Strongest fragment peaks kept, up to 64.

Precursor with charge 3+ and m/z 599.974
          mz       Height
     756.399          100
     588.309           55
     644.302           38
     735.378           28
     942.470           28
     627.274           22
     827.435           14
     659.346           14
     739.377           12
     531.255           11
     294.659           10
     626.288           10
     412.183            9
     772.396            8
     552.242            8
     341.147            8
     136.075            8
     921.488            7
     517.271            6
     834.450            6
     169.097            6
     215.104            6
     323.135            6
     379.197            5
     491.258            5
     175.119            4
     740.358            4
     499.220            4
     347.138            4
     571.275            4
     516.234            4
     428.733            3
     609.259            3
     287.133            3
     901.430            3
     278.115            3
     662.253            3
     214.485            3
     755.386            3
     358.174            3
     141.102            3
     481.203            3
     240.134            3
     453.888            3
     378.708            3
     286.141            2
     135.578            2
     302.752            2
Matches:
#1 [Carbamidomethyl]-QTAASAGLVDAPAPSAASR | possible, 60%
#2 something unlisted | possible, 40%
Precursor neutral mass: 1796.900 Da
Matched peaks:
- 756.40: y8
- 588.31: y6
- 644.30: b7
- 942.47: y10
- 627.27: b7-NH3
- 827.44: y9
- 659.35: y7
- 739.38: b8-H2O
- 294.66: y6++
- 626.29: b7-H2O
- 412.18: b4-NH3
- 341.15: b3-NH3
- 169.10: int(AP)
- 215.10: int(VD)
- 491.26: y5
- 175.12: y1
- 740.36: b8-NH3
- 499.22: b5-NH3
- 571.28: y6-NH3
- 516.23: b5
- 287.13: b2
- 358.17: b3
- 141.10: int(AP-CO)
- 240.13: int(APA)
- 378.71: y8++
- 286.14: y6-NH3++

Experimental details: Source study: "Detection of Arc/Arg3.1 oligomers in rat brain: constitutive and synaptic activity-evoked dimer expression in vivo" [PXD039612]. The origin of the sample is Rattus norvegicus. The proteins underwent trypsin digestion. For these measurements the instrument was Orbitrap Exploris 480 and fragmentation was done by HCD.